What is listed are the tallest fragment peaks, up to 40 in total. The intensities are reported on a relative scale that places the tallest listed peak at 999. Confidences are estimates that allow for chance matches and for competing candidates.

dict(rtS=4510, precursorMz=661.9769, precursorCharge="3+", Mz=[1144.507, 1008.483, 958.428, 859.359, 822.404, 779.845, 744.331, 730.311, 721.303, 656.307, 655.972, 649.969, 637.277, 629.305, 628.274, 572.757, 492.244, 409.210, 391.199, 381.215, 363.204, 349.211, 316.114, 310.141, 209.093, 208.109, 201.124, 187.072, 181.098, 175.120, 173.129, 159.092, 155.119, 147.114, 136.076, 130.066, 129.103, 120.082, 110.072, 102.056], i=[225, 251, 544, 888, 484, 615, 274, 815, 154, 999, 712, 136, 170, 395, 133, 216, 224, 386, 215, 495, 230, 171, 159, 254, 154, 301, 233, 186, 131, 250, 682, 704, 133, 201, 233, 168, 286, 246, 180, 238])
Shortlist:
- QPTVVGEEWVDDHSRET, 99%
Modifications: none | Calculated monoisotopic mass: 1982.8970 Da | Precursor mass error: +6.0 ppm | Cleavages seen: 9 of 16 | Source protein: Cornulin (CRNN, Q9UBG3) | Residues: 434-450 | Precursor neutral mass: 1982.909 Da | Stretches of unproven order: Q1-V4, G6-E7, S14-T17
Interpreted peaks:
102.056: y1-H2O
110.072: imm(H)
159.092: imm(W)
173.129: int(TV-CO)
187.072: int(GE)
201.124: int(TV)
208.109: b2-H2O
209.093: b2-NH3
310.141: b3-NH3
316.114: int(GEE)
409.210: b4-NH3
492.244: y4
572.757: y9++
628.274: y10-H2O++
629.305: y5
637.277: y10++
655.972: p-H2O+++
656.307: p-NH3+++
721.303: y12-H2O++
730.311: y12++
744.331: y6
779.845: y13++
822.404: b8-H2O
859.359: y7
958.428: y8
1008.483: b9-H2O
1144.507: y9

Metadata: The sample was prepared from Homo sapiens. Sample conditions: material: saliva; clinical group: healthy; fraction: 7. The fragments were produced by HCD.